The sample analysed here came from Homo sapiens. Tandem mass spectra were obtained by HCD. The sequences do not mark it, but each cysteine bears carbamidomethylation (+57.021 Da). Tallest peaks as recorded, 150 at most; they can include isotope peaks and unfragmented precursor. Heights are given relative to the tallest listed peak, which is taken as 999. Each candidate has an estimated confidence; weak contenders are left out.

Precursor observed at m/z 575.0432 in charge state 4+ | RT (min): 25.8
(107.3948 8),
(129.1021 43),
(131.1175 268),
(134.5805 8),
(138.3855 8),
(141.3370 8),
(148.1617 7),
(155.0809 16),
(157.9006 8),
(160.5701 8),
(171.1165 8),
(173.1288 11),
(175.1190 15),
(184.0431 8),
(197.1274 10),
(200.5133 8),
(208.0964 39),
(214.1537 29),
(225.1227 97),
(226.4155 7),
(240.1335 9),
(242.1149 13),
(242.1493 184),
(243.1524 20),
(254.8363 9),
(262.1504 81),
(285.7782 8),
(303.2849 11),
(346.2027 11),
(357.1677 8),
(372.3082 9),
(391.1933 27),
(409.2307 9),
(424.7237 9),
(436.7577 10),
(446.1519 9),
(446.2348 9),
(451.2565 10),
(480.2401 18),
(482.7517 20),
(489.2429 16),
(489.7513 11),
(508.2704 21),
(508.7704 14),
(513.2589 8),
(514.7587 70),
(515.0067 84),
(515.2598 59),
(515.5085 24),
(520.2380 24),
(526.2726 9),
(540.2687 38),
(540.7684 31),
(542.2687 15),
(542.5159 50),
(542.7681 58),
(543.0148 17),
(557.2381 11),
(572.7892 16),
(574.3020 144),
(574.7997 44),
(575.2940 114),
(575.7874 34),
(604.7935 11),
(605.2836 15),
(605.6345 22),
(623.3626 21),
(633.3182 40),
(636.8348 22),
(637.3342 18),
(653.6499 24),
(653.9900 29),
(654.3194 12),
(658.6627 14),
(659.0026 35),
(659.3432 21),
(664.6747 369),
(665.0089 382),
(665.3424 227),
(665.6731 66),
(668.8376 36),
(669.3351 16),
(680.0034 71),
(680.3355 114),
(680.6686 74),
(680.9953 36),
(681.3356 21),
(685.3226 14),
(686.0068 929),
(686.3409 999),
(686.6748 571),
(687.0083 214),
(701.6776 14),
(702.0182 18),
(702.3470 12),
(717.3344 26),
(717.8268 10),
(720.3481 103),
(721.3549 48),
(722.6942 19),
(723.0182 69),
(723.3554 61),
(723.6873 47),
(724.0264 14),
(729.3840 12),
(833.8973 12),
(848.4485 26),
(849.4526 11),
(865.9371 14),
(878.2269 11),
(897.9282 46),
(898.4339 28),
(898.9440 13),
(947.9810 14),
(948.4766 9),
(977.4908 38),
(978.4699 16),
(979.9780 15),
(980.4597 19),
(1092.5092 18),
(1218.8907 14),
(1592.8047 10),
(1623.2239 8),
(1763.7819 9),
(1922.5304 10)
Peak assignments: 155.0809 is int. PG | 175.1190 is y1 | 214.1537 is a2 | 225.1227 is b2-NH3 | 242.1149 is int. PGS | 242.1493 is b2 | 243.1524 is b2 iso1 | 262.1504 is y2 | 391.1933 is y3 | 424.7237 is y7^2 | 480.2401 is y8-H2O^2 | 489.2429 is y8^2 | 514.7587 is y18^4 | 515.0067 is y18^4 iso1 | 515.2598 is y18^4 iso2 | 515.5085 is y18^4 iso3 | 520.2380 is y4 | 605.6345 is y15^3 | 623.3626 is int. PGSPRK | 633.3182 is y5 | 653.6499 is y17^3 | 653.9900 is y17^3 iso1 | 654.3194 is y17^3 iso2 | 686.0068 is y18^3 | 686.3409 is y18^3 iso1 | 686.6748 is y18^3 iso2 | 687.0083 is y18^3 iso3 | 717.3344 is y12^2 | 720.3481 is y6 | 721.3549 is y6 iso1 | 848.4485 is y7 | 849.4526 is y7 iso1 | 947.9810 is y17-CH4SO^2 | 948.4766 is y17-CH4SO^2 iso1 | 977.4908 is y8 | 979.9780 is y17^2 | 1092.5092 is y9
What it could be: {"LQPGSPRKPPM[Oxidation]DEKSLEESR": "99%"}
Formula: C96H161N29O34S; Neutral mass: 2296.144 Da; Order taken from the database: L1-Q2, G4-S5, P6-K8, P9-M11